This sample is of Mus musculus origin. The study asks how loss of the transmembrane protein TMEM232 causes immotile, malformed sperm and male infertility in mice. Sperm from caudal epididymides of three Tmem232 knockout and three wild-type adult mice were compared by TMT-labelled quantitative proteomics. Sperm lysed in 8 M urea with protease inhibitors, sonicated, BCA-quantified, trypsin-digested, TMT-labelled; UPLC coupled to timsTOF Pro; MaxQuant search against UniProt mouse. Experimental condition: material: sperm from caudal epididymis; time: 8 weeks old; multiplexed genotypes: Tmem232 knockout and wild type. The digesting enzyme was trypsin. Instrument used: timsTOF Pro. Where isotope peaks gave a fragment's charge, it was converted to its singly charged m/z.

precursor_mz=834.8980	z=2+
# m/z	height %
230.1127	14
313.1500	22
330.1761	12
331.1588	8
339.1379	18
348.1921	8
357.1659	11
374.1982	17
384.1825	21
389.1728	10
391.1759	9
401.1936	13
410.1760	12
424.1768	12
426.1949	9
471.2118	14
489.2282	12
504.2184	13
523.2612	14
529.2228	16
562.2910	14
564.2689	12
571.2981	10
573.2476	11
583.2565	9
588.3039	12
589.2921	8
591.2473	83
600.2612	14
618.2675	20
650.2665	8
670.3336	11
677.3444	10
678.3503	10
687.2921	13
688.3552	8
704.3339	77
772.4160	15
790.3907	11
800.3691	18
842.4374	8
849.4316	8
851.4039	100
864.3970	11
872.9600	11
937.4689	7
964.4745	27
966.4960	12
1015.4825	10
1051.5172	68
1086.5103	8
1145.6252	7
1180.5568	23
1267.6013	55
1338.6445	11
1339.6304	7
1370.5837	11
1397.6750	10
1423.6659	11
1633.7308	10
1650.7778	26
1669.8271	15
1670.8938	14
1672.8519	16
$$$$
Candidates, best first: {"TGATASESLFISNHAY": "99%"}
PTMs: none
Molecular formula: C73H109N19O26
Calculated mass: 1667.7791 Da
Intensity explained: 59%
Backbone bonds with an ion: 10 of 15
Organism: Mus musculus
Neutral mass: 1667.781 Da
Peak labels: y4 = 504.22, y5 = 591.25, y6 = 704.33, y7 = 851.40, y8 = 964.47, y9 = 1051.52, y10 = 1180.56, y11 = 1267.60, y12 = 1338.64, b3 = 230.11, b4 = 331.16, b6 = 489.23, b7 = 618.27, y5-18 = 573.25, b4-18 = 313.15, b5-18 = 384.18, b6-18 = 471.21, b7-18 = 600.26, b8-18 = 687.29, b9-18 = 800.37, int. SNH = 339.14, int. SLF = 348.19, int. SNHA = 410.18